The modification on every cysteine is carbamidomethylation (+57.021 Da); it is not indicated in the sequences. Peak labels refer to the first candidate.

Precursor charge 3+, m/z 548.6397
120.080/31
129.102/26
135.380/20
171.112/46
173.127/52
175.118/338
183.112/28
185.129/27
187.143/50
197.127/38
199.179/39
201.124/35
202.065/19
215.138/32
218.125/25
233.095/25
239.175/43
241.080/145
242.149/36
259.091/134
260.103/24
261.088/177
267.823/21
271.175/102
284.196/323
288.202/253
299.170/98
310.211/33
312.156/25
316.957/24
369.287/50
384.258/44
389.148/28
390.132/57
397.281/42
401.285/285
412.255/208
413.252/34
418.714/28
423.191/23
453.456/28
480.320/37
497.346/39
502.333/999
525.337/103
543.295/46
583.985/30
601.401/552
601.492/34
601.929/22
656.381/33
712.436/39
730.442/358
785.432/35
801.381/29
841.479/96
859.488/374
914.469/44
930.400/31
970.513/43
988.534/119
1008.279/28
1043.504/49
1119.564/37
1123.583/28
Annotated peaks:
- y4, 502.333
- y5, 601.401
- y7, 859.488
- y6, 730.442
- y1, 175.118
- b3, 284.196
- y3, 401.285
- y2, 288.202
- internal ME, 261.088
- internal EE-H2O, 241.080
- internal EE, 259.091
- y8, 988.534
- b6, 525.337
- y2-NH3, 271.175
- y7-H2O, 841.479
- internal MEE, 390.132
- internal VT-CO, 173.127
- internal TL-CO, 187.143
- a4, 369.287
- b10, 1043.504
- b2, 171.112
- b9, 914.469
- y3-NH3, 384.258
- y8-H2O, 970.513
- b4, 397.281
- a6, 497.346
- y6-H2O, 712.436
- internal TL-H2O, 197.127
- y9, 1119.564
- internal IGA, 242.149
- b8, 785.432
- internal VT, 201.124
- b7, 656.381
- internal TL, 215.138
- internal GAME, 389.148
- internal VT-H2O, 183.112
- internal ME-CO, 233.095
Candidates:
* IGIIGAMEEEVTLLR | 70%
* LAVIGAMEEEVTILR | 30%
The fragments do not clearly separate these candidates.

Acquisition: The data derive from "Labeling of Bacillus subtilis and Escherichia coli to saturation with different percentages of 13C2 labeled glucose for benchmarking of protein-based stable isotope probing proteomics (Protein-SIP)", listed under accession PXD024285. Species listed for the study: Escherichia coli and Bacillus subtilis subsp. subtilis 6051-HGW. Conditions of this sample: strain: K12; material: cells; medium: M9 minimal medium with glucose; treatment: glucose-2-13C labeling; dose: 0% 13C2 glucose (natural abundance). The enzyme used for digestion was trypsin. Spectra from Q Exactive Plus, fragmentation method HCD.